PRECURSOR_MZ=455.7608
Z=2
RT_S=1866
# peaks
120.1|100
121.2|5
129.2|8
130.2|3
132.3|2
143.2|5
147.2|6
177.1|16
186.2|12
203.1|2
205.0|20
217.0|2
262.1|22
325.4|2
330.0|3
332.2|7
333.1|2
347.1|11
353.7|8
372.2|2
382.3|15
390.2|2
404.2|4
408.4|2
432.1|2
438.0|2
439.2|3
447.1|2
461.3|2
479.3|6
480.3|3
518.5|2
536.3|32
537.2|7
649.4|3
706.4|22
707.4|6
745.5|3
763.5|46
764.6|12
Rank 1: FGGLGFGKK, 99%
Chemical formula: C44H67N11O10; Mass error: -0.2 ppm; Matched intensity: 59%; Cleavages seen: 7 of 8; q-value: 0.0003; Source protein: 50S ribosomal protein L31 (rpmE, A0A1S1P7M3); Measured neutral mass: 909.507 Da
Explained peaks: y1-H2O (129.2), y1 (147.2), a2 (177.1), b2 (205.0), b3 (262.1), y3 (332.2), y7(2+) (353.7), y8(2+) (382.3), a5 (404.2), y4 (479.3), y5 (536.3), y5 isotope (537.2), y6 (649.4), y7 (706.4), y7 isotope (707.4), y8-H2O (745.5), y8 (763.5), y8 isotope (764.6)

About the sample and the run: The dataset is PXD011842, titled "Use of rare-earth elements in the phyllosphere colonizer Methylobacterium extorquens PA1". Taxonomy: Methylorubrum extorquens PA1. Sample conditions: strain: PA1; material: bacterial cells. enzyme=trypsin. Spectra were acquired by HCD fragmentation; the instrument was Orbitrap Fusion. Expect fragment mass errors of up to 0.5 m/z.